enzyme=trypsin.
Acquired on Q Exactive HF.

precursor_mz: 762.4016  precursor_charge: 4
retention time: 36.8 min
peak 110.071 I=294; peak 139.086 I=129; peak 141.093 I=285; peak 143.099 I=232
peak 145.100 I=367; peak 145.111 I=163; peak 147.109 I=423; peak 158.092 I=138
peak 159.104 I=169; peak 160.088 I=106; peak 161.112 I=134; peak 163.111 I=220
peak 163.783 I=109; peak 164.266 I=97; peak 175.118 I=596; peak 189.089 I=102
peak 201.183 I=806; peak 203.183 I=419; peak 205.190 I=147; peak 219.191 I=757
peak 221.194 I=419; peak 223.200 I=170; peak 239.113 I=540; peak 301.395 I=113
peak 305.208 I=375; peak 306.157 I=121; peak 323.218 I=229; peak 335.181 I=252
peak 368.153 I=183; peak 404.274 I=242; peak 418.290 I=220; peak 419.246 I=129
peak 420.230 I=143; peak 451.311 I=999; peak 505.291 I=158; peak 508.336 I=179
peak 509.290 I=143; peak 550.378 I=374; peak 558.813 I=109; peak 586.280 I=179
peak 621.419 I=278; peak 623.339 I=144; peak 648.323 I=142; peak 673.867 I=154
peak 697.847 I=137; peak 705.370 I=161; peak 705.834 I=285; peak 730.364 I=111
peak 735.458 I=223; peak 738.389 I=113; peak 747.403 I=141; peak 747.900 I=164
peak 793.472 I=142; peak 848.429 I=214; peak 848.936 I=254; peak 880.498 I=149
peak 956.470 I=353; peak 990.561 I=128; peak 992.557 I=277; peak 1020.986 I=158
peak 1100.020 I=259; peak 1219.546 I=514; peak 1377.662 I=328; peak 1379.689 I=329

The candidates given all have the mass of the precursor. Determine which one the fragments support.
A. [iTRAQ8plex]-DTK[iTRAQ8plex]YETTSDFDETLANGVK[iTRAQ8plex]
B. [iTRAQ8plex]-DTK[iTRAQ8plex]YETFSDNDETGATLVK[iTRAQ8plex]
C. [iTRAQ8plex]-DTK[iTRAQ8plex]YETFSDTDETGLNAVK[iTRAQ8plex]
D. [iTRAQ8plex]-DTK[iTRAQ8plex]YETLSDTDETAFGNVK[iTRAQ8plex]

C

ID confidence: 99%
Annotation:
m/z 451.31: y1
m/z 305.21: cleaved tag
m/z 550.38: y2
m/z 956.47: b11^2
m/z 621.42: y3
m/z 1100.02: b14^2
m/z 848.94: b9^2 M+1
m/z 735.46: y4
m/z 848.43: b9^2
m/z 747.90: b7^2 M+1
m/z 1020.99: b12^2
m/z 673.87: b6^2
m/z 623.34: b5^2
m/z 420.23: b1
m/z 747.40: b7^2
m/z 738.39: b7-H2O^2
m/z 558.81: b4^2